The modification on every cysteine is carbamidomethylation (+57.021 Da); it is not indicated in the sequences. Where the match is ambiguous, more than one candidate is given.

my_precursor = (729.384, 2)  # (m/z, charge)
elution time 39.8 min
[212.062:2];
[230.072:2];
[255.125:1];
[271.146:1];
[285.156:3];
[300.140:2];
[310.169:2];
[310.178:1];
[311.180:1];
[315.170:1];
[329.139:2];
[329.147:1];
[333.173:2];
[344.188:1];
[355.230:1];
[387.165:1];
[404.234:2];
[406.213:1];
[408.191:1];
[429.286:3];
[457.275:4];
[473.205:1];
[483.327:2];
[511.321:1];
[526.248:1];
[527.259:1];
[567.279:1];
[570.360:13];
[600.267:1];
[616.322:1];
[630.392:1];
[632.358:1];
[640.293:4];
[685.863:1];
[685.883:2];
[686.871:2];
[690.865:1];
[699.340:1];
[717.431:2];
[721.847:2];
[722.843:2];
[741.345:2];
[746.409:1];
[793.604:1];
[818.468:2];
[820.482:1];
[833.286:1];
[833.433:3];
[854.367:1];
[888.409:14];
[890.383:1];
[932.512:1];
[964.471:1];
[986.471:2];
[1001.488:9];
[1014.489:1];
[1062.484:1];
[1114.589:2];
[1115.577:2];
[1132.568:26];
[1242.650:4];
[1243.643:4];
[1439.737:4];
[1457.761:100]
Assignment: SKGALIFTNSEYK [99%]
Formula: C66H104N16O21; Monoisotopic mass: 1456.7562 Da; Bonds covered: 9 of 12; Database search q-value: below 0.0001; Protein: TonB-dependent Receptor Plug Domain (SAMN05444388_101504, A0A1M5GPF1); Organism: Flavobacterium johnsoniae
Peak identities:
[212.062:2] ?;
[230.072:2] ?;
[255.125:1] ?;
[271.146:1] ?;
[285.156:3] ?;
[300.140:2] ?;
[310.169:2] ?;
[310.178:1] y2;
[311.180:1] ?;
[315.170:1] ?;
[329.139:2] ?;
[329.147:1] ?;
[333.173:2] ?;
[344.188:1] b4;
[355.230:1] int GALI;
[387.165:1] ?;
[404.234:2] ?;
[406.213:1] ?;
[408.191:1] ?;
[429.286:3] ?;
[457.275:4] b5;
[473.205:1] ?;
[483.327:2] ?;
[511.321:1] ?;
[526.248:1] y4;
[527.259:1] ?;
[567.279:1] ?;
[570.360:13] b6;
[600.267:1] ?;
[616.322:1] ?;
[630.392:1] ?;
[632.358:1] ?;
[640.293:4] y5;
[685.863:1] y12^2;
[685.883:2] ?;
[686.871:2] ?;
[690.865:1] ?;
[699.340:1] ?;
[717.431:2] b7;
[721.847:2] ?;
[722.843:2] ?;
[741.345:2] y6;
[746.409:1] ?;
[793.604:1] ?;
[818.468:2] b8;
[820.482:1] ?;
[833.286:1] ?;
[833.433:3] ?;
[854.367:1] ?;
[888.409:14] y7;
[890.383:1] ?;
[932.512:1] b9;
[964.471:1] ?;
[986.471:2] ?;
[1001.488:9] y8;
[1014.489:1] ?;
[1062.484:1] ?;
[1114.589:2] y9;
[1115.577:2] ?;
[1132.568:26] ?;
[1242.650:4] y11;
[1243.643:4] y11 13C;
[1439.737:4] ?;
[1457.761:100] parent

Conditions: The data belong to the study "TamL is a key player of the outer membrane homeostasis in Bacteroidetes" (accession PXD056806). Derived from Flavobacterium johnsoniae. Recorded for this sample: medium: CYE medium. The peptides result from digestion with trypsin. Instrument: timsTOF Pro.